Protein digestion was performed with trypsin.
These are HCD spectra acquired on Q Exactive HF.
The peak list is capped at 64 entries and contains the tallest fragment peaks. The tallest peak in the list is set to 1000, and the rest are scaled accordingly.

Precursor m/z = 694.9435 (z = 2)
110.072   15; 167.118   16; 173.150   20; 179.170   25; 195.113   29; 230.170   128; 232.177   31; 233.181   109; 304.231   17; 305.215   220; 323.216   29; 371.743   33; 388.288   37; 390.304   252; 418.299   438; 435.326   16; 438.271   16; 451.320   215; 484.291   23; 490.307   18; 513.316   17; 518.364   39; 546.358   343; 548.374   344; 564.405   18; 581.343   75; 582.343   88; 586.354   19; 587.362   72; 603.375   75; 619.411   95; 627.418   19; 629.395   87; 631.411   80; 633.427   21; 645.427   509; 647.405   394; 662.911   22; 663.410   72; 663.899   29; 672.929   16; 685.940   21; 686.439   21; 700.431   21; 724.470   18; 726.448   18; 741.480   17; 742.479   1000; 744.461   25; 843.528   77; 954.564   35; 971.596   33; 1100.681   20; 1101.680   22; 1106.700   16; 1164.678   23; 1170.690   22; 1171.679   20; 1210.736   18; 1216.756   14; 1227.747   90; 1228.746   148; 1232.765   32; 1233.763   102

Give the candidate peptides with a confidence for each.
[TMTpro]-IQTPPPK[TMTpro] - 99%

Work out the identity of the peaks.
742.479,y4
645.427,y3
418.299,b1
647.405,b3
548.374,y2
546.358,b2
390.304,a1
305.215,tag ion
451.320,y1
619.411,a3
629.395,b3-H2O
843.528,y5
518.364,a2
954.564,y6-NH3
371.743,y4²⁺
195.113,int(PP)
744.461,b4
686.439,parent-H2O²⁺+i
685.940,parent-H2O²⁺
627.418,y3-H2O
724.470,y4-H2O
726.448,b4-H2O
167.118,int(PP-CO)

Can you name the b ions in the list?
b1, b2, b3 and b4.

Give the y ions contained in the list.
y1, y2, y3, y4 and y5.

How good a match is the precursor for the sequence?
theoretical_mz=694.9415; error=+2.9 ppm.